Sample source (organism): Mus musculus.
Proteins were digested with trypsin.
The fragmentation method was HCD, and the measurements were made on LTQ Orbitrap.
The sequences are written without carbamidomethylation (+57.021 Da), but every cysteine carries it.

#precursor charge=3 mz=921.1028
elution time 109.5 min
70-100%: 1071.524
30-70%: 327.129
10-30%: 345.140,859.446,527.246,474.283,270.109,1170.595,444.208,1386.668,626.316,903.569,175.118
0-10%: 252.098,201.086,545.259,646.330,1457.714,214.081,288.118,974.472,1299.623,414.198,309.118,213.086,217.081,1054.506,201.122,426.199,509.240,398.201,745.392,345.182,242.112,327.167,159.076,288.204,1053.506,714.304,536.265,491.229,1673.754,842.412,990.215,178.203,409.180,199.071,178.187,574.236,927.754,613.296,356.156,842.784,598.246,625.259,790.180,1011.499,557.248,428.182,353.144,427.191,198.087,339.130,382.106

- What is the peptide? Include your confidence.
  [+42.0106]-ASSGVTVSAAGSASEASEVPDNVGDWLR - firm

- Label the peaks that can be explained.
  175.118 = y1 | 288.204 = y2 | 474.283 = y3 | 646.330 = y5 | 745.392 = y6 | 859.446 = y7 | 974.472 = y8 | 1071.524 = y9 | 536.265 = y9++ | 1170.595 = y10 | 1299.623 = y11 | 1386.668 = y12 | 1457.714 = y13 | 1673.754 = y15 | 201.086 = b2 | 288.118 = b3 | 345.140 = b4 | 444.208 = b5 | 545.259 = b6 | 842.412 = y7-NH3 | 1053.506 = y9-H2O | 1054.506 = y9-NH3 | 270.109 = b3-H2O | 327.129 = b4-H2O | 426.199 = b5-H2O | 527.246 = b6-H2O | 626.316 = b7-H2O | 159.076 = int SA | 199.071 = int SE-H2O | 201.122 = int VT | 213.086 = int PD | 217.081 = int SE | 598.246 = int PDNVGD

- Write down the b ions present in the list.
  b2, b3, b4, b5 and b6.

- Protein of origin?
  Mitochondrial import receptor subunit TOM6 homolog (Tomm6, Q9CQN3), residues 2 to 29.